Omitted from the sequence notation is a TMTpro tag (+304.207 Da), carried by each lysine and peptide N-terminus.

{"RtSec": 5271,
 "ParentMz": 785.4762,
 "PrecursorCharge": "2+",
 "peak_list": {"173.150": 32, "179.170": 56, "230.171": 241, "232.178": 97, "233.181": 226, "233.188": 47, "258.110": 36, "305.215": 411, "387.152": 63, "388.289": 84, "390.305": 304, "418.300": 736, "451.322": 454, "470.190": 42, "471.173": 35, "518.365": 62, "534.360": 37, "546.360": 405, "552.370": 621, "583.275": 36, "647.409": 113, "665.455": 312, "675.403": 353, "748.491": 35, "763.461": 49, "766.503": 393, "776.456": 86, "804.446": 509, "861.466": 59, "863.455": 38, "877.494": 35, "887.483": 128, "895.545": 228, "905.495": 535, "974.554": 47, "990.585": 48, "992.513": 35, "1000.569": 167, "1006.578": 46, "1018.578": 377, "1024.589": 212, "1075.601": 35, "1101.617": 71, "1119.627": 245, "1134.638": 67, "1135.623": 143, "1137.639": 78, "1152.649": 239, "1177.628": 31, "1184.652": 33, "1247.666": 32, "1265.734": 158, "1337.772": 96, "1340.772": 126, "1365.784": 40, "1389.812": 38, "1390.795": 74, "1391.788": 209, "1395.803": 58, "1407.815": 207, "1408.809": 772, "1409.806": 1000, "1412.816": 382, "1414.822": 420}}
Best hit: LQEETLTK 99%
Modified residues: only the fixed ones
Formula: C57[13C]14H122N12[15N]4O22
Monoisotopic mass: 1568.9271 Da
Error: +6.9 ppm
Bond coverage: 7 of 7
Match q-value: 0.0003
Protein's organism: Mus musculus
Stretches of unproven order: none
Ions assigned: 258.11 internal QE, 305.22 cleaved tag, 387.15 internal QEE, 390.31 a1, 418.30 b1, 451.32 y1, 518.37 a2, 534.36 y2-H2O, 546.36 b2, 552.37 y2, 647.41 a3, 665.46 y3, 675.40 b3, 748.49 y4-H2O, 766.50 y4, 776.46 a4, 804.45 b4, 877.49 a5, 887.48 b5-H2O, 895.55 y5, 905.50 b5, 990.59 a6, 1000.57 b6-H2O, 1006.58 y6-H2O, 1018.58 b6, 1024.59 y6, 1101.62 b7-H2O, 1119.63 b7, 1134.64 y7-H2O, 1135.62 y7-NH3, 1152.65 y7

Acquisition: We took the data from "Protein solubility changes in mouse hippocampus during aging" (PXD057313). organism=Mus musculus. The sample: run type: fraction series; material: hippocampus; fraction: 40. The enzyme used for digestion was trypsin. The mass spectrometer used was Orbitrap Exploris 480, with HCD as the fragmentation method.